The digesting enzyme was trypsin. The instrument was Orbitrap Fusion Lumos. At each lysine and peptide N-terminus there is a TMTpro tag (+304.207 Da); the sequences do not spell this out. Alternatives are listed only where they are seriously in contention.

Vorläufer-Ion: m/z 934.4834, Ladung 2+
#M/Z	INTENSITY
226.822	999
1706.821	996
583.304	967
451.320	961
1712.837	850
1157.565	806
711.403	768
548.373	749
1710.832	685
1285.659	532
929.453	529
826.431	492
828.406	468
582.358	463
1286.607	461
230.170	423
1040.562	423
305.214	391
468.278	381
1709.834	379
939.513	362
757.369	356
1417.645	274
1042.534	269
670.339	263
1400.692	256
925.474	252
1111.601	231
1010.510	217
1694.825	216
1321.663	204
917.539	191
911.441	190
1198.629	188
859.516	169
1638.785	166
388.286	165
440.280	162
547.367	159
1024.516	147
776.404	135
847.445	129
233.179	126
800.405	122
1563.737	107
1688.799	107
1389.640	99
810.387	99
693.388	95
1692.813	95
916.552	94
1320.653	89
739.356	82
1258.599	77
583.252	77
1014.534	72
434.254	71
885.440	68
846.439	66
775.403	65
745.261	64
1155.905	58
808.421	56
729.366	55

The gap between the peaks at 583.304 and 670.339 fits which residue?
A residue mass of 87.032, that of serine (S), matches the observed gap of 87.035.

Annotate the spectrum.
451.320 [y1 +K] | 582.358 [y2 +M] | 711.403 [y3 +E] | 826.431 [y4 +D] | 939.513 [y5 +L] | 1040.562 [y6 +T] | 1111.601 [y7 +A] | 1198.629 [y8 +S] | 1285.659 [y9 +S] | 1400.692 [y10 +D] | 468.278 [b1 +Y] | 583.304 [b2 +D] | 670.339 [b3 +S] | 757.369 [b4 +S] | 828.406 [b5 +A] | 929.453 [b6 +T] | 1042.534 [b7 +L] | 1157.565 [b8 +D] | 1286.607 [b9 +E] | 1417.645 [b10 +M] | 693.388 [y3-H2O] | 808.421 [y4-H2O] | 739.356 [b4-H2O] | 911.441 [b6-H2O] | 440.280 [a1] | 800.405 [a5] | 925.474 [precursor-H2O(2+)] | 305.214 [intact tag]

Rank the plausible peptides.
YDSSATLDEMK
Reliability: 0.99
Another precursor seems to contribute: EGGIDAYPVDPK/2 at m/z 935.02, with 548.373 [y2] | 847.445 [b6] | 859.516 [y5] | 1010.510 [b7] | 1321.663 [b10]